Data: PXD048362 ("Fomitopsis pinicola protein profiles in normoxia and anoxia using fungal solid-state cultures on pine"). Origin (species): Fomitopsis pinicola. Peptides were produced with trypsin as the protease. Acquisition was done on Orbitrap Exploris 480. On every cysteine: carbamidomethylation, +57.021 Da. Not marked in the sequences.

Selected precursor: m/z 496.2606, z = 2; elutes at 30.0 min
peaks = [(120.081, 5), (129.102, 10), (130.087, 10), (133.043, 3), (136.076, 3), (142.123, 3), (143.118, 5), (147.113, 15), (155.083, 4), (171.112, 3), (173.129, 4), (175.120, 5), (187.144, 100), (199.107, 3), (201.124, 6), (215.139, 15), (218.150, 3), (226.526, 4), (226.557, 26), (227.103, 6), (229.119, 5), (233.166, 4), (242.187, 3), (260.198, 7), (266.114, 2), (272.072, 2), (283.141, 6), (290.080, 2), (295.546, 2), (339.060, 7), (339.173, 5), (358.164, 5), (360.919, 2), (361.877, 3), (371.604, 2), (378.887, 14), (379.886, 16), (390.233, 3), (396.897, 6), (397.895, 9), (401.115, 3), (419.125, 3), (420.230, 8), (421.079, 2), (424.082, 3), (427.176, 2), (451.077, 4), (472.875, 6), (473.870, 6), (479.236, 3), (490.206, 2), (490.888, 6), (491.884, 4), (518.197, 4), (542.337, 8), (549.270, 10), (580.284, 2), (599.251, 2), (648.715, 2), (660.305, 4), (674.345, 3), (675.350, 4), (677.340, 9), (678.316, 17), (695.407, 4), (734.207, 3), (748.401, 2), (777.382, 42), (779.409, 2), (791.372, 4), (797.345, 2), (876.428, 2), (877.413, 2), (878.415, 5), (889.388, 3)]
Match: TIVEECLK (secure, 99%)
Explained intensity: 52%
Source protein: Cytochrome b5 heme-binding domain-containing protein (FOMPIDRAFT_1059777, S8FIT0)
Residues the ladder does not order: T1-I2
Identified fragments: a2 at 187.144, y6 at 777.382, y5 at 678.316, b2 at 215.139, y1 at 147.113, y1-H2O at 129.102, y4 at 549.270, y1-NH3 at 130.087, y3 at 420.230, y2 at 260.198, internal VE-CO at 201.124, internal VE at 229.119, internal VEE at 358.164, y5-H2O at 660.305, internal EEC at 419.125, immonium C(cam) at 133.043, internal EEC-H2O at 401.115, y2-H2O at 242.187, internal EC at 290.080, internal EC-H2O at 272.072